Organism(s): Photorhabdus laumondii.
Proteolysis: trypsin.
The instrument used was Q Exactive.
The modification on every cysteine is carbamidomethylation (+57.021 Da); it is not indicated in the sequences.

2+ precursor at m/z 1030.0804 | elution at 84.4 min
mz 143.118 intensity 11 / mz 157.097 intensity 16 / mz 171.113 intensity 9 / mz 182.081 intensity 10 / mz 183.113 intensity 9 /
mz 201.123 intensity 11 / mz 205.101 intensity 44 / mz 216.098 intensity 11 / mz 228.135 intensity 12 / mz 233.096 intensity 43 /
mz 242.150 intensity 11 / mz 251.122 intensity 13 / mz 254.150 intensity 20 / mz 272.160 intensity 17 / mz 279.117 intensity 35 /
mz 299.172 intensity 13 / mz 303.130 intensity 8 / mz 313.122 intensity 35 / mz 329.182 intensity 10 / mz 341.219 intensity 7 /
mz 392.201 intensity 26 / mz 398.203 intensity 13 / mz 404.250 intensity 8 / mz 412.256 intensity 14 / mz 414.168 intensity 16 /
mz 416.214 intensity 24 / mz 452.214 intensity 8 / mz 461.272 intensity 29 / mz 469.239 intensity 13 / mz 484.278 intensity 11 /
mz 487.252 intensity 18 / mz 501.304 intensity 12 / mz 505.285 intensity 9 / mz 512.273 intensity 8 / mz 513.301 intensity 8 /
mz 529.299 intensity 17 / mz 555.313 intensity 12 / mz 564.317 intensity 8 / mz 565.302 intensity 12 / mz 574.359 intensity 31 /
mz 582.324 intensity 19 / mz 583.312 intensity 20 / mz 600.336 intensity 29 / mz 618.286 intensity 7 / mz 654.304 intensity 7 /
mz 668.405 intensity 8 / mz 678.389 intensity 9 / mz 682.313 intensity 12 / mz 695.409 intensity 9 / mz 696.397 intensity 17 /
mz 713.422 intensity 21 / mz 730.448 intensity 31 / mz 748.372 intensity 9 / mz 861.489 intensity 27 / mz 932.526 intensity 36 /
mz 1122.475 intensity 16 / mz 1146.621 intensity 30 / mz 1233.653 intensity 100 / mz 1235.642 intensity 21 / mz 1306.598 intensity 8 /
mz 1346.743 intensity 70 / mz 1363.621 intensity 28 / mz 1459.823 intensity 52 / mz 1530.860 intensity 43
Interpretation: LSTNLALLSDVAMGVLGGSLK (0.99)
Modified residues: none
Molecular formula: C90H159N23O29S
Error: +3.3 ppm
Share of listed intensity explained: 61%
Bonds covered: 13 of 20
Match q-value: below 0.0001
From protein: Acyl-coenzyme A dehydrogenase (GPY51_14025, A0A6L9JM91)
Order not fixed by the main ion series: L1-S2, T3-N4, D10-V11, G14-V15, G18-K21
Identified fragments: 143.118 [internal VA-CO], 157.097 [internal GV], 171.113 [internal VA], 183.113 [b2-H2O], 201.123 [b2], 216.098 [internal TN], 228.135 [internal NL], 299.172 [internal NLA], 303.130 [internal STN], 329.182 [internal TNL], 398.203 [b4-H2O], 404.250 [y4], 412.256 [internal NLAL], 416.214 [b4], 461.272 [y5], 501.304 [a5], 512.273 [b5-NH3], 529.299 [b5], 565.302 [y12-NH3^2], 574.359 [y6], 582.324 [b6-H2O], 583.312 [b6-NH3], 600.336 [b6], 695.409 [b7-H2O], 696.397 [b7-NH3], 713.422 [b7], 730.448 [y8], 861.489 [y9], 932.526 [y10], 1146.621 [y12], 1233.653 [y13], 1346.743 [y14], 1459.823 [y15], 1530.860 [y16]
Looks chimeric with: FMIINEDSDGIAGIAVTMY (2+), giving 182.081 [y1], 279.117 [b2], 313.122 [y2], 392.201 [b3], 414.168 [y3], 505.285 [b4], 748.372 [b6], 1122.475 [b10], 1306.598 [b12], 1363.621 [b13]